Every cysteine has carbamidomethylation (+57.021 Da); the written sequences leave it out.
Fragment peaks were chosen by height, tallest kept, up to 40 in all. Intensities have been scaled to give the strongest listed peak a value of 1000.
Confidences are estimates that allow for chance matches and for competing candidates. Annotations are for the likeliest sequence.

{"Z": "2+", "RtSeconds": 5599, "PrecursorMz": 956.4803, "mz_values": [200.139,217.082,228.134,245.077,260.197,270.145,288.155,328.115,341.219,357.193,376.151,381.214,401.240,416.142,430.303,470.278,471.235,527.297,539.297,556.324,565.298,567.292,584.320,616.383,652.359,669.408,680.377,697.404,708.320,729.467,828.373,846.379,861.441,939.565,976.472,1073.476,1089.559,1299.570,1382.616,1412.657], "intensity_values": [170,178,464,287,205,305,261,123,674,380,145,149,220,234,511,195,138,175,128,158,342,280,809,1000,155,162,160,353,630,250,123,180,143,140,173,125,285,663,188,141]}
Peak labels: y_11 1299.570; y_5 565.298; b_3-H2O 270.145; b_3 288.155; b_4 401.240; y_12 1412.657; y_9 1073.476
Matches:
#1 SSLIVLPECFNSPYGTK [90%]
Modified residues: only the fixed ones | Calculated mass: 1910.9448 Da | Intensity explained: 18% | Backbone bonds with an ion: 6 of 16

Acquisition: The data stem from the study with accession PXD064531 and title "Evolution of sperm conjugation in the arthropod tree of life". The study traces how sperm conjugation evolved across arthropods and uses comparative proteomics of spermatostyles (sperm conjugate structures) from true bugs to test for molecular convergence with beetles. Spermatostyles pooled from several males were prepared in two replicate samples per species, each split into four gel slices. Experimental condition: organism: Cuerna striata; material: spermatostyles (pooled from several males); extract: SDS-PAGE gel slice, in-gel tryptic digest; fraction: gel slice 3. The peptides come from proteins digested with trypsin. Spectra from Orbitrap Fusion Lumos.